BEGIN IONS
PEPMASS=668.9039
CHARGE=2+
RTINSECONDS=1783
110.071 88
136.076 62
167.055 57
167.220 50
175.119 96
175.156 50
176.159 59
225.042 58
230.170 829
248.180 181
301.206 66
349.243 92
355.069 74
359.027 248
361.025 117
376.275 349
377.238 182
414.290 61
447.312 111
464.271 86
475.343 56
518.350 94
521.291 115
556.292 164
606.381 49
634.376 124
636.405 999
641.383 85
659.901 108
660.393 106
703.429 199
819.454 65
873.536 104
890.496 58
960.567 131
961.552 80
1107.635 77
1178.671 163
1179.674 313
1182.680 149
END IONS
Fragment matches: 376.275 is y1 +K(+229.16); 447.312 is y2 +A; 518.350 is y3 +A; 703.429 is y5 +GQ; 873.536 is y7 +GI; 960.567 is y8 +S; 377.238 is b1 +(+229.16)-F; 464.271 is b2 +S; 521.291 is b3 +G; 634.376 is b4 +I; 819.454 is b6 +GQ; 890.496 is b7 +A; 349.243 is a1; 606.381 is a4; 659.901 is precursor-H2O²⁺; 660.393 is precursor-NH3²⁺; 230.170 is tag ion
Rank 1: (+229.16)-FSGIGQAAK(+229.16) (99%)
Mods: a TMT 6/10/11-plex tag on the N-terminus and a TMT 6/10/11-plex tag on K9 | Calculated monoisotopic mass: 1335.7916 Da | Bonds covered: 7 of 8 | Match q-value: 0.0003

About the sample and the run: Derived from Oceanidesulfovibrio marinus. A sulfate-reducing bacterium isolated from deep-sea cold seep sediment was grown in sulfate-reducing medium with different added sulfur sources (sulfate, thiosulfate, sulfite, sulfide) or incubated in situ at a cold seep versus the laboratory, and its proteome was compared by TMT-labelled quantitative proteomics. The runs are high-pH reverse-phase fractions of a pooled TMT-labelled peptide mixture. Sample conditions: run type: fraction series; strain: CS1; material: cells. The proteins underwent trypsin digestion. Fragmentation by HCD; spectra measured on Q Exactive Plus.